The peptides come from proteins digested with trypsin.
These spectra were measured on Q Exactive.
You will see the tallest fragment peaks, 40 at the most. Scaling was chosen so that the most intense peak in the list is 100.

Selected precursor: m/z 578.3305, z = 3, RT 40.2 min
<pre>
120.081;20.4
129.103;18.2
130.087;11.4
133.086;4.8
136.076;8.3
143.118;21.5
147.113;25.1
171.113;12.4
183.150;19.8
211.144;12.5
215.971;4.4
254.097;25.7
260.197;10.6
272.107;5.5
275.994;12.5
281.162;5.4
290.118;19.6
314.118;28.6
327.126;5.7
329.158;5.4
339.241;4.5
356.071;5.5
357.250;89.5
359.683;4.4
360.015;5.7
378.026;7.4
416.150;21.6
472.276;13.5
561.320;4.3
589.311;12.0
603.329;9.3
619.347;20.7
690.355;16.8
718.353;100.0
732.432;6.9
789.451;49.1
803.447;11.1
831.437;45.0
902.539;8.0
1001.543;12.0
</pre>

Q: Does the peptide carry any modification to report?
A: No.

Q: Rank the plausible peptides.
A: DGRFLEILGIFDPLK (0.99)

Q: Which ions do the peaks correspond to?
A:
F immonium: 120.08
y1-H2O: 129.10
y1-NH3: 130.09
int. LG-CO: 143.12
y1: 147.11
int. LG: 171.11
int. PL-CO: 183.15
int. PL: 211.14
y2: 260.20
b3: 329.16
y3-H2O: 339.24
y3: 357.25
b6++: 359.68
y4: 472.28
b5: 589.31
y5: 619.35
a6: 690.36
b6: 718.35
y6: 732.43
y7: 789.45
a7: 803.45
b7: 831.44
y8: 902.54
b9: 1001.54

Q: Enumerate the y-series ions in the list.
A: y1, y2, y3, y4, y5, y6, y7 and y8.